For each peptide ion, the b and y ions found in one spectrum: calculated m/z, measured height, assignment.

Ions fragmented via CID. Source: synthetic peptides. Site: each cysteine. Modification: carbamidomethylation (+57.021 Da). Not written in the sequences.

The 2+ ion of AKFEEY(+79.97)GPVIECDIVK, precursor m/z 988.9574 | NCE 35
(763.365,999)[y6] (1129.592,979)[y10] (1214.549,939)[b10] (876.450,719)[y7] (1072.571,619)[y9]
(1372.622,609)[y11] (1101.465,589)[b9] (634.323,360)[y5] (1343.592,360)[b11] (848.323,340)[b6]
(889.391,290)[y14^2] (905.344,270)[b7] (1618.650,250)[b13] (1777.775,220)[y14] (1830.802,200)[b15]
(953.439,180)[y15^2] (1731.734,170)[b14] (605.293,120)[b5] (915.905,110)[b15^2] (476.250,80)[b4]
(866.370,80)[b14^2] (975.518,80)[y8] (359.265,70)[y3] (1501.664,70)[y12] (1503.623,70)[b12]
(347.208,60)[b3] (474.292,60)[y4] (809.828,60)[b13^2] (751.336,50)[y12^2] (1630.707,50)[y13]
(672.300,40)[b11^2] (488.263,30)[y8^2] (501.702,30)[b8^2] (752.315,30)[b12^2] (815.857,30)[y13^2]
(536.789,20)[y9^2] (551.236,20)[b9^2] (1002.397,20)[b8]

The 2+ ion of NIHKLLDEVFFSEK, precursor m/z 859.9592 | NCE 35
(746.396,999)[y12^2] (1226.630,679)[y10] (885.435,579)[y7] (834.483,509)[b7] (1113.546,430)[y9]
(1354.725,310)[y11] (1000.462,300)[y8] (606.372,210)[b5] (657.324,190)[y5] (493.288,160)[b4]
(719.456,150)[b6] (756.393,130)[y6] (1209.663,130)[b10] (1356.731,120)[b11] (365.193,110)[b3]
(510.256,110)[y4] (786.906,110)[b13^2] (1062.594,110)[b9] (363.187,80)[y3] (677.866,80)[y11^2]
(802.938,80)[y13^2] (963.526,70)[b8] (1491.784,50)[y12] (605.335,30)[b10^2] (1443.763,30)[b12]
(678.869,20)[b11^2] (722.385,20)[b12^2] (1572.806,20)[b13] (500.735,10)[y8^2] (613.819,10)[y10^2]

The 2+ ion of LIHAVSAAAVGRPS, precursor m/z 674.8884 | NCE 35
(573.841,999)[b12^2] (561.804,430)[y12^2] (657.368,390)[y7] (1146.674,370)[b12] (815.437,220)[y9]
(618.346,200)[y13^2] (416.225,170)[y4] (621.372,160)[b6] (914.505,160)[y10] (933.552,160)[b10]
(622.367,150)[b13^2] (534.340,140)[b5] (586.331,130)[y6] (515.294,120)[y5] (985.543,120)[y11]
(834.483,110)[b9] (728.405,90)[y8] (435.271,80)[b4] (763.446,80)[b8] (990.573,80)[b11]
(203.103,70)[y2] (359.204,70)[y3] (364.234,60)[b3] (692.409,40)[b7] (346.708,20)[b7^2]
(364.706,20)[y8^2] (417.745,20)[b9^2] (495.790,20)[b11^2] (382.227,10)[b8^2] (1122.601,10)[y12]

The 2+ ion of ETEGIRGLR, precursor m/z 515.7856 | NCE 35
(451.264,999)[y8^2] (336.219,909)[y6^2] (345.224,190)[y3] (175.119,160)[y1] (856.452,160)[b8]
(400.741,70)[y7^2] (686.347,50)[b6] (501.326,40)[y4] (231.098,20)[b2] (288.203,20)[y2]
(743.368,20)[b7] (307.708,10)[y5^2] (671.431,10)[y6] (800.474,10)[y7]

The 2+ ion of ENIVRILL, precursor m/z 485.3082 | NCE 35
(419.761,999)[b7^2] (514.371,621)[y4] (613.440,513)[y5] (726.524,324)[y6] (245.186,297)[y2]
(838.515,270)[b7] (725.430,203)[b6] (244.093,162)[b2] (357.177,162)[b3] (363.765,149)[y6^2]
(456.245,135)[b4] (358.270,95)[y3] (420.787,54)[y7^2] (612.346,54)[b5] (840.567,13)[y7]

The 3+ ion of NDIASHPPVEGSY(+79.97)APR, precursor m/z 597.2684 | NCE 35
(724.298,999)[b13^2] (780.864,959)[y14^2] (724.322,759)[y13^2] (343.161,400)[b3] (688.803,210)[y12^2]
(586.238,160)[y4] (230.077,140)[b2] (576.758,140)[y10^2] (730.292,120)[y6] (530.757,110)[b10^2]
(365.650,80)[y6^2] (414.198,60)[b4] (466.235,60)[b9^2] (430.171,50)[y7^2] (559.267,50)[b11^2]
(645.287,50)[y11^2] (838.377,50)[y15^2] (931.463,50)[b9] (638.289,40)[b6] (859.335,40)[y7]
(272.172,30)[y2] (337.139,30)[y5^2] (673.271,30)[y5] (1060.506,30)[b10] (759.817,20)[b14^2]
(501.230,10)[b5] (528.232,10)[y9^2]